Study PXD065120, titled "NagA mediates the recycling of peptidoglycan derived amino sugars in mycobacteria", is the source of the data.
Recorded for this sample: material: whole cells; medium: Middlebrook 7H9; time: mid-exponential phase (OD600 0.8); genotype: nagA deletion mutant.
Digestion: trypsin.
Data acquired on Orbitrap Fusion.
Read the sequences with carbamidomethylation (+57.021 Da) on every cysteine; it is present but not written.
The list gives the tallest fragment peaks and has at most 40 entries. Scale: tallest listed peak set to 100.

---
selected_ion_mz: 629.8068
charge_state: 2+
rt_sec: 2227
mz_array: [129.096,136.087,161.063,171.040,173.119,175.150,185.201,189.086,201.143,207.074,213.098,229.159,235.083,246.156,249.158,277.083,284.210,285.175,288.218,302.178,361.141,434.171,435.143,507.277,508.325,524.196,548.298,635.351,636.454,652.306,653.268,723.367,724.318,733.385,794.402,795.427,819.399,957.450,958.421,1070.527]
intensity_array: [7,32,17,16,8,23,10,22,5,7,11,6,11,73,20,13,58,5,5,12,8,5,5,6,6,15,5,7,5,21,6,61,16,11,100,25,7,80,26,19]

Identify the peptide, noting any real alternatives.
{"TSLYAAQYDAR": 0.99}

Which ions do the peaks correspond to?
794.402 y7; 957.450 y8; 246.156 y2; 723.367 y6; 189.086 b2; 652.306 y5; 1070.527 y9; 302.178 b3

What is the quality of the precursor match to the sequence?
The expected m/z is 629.8068, making the error +0.1 ppm.

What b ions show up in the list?
b2 and b3.

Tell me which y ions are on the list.
y2, y5, y6, y7, y8 and y9.

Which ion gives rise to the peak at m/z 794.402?
m/z 794.402 is identified as y7, representing the last 7 residues (AAQYDAR), charge 1+.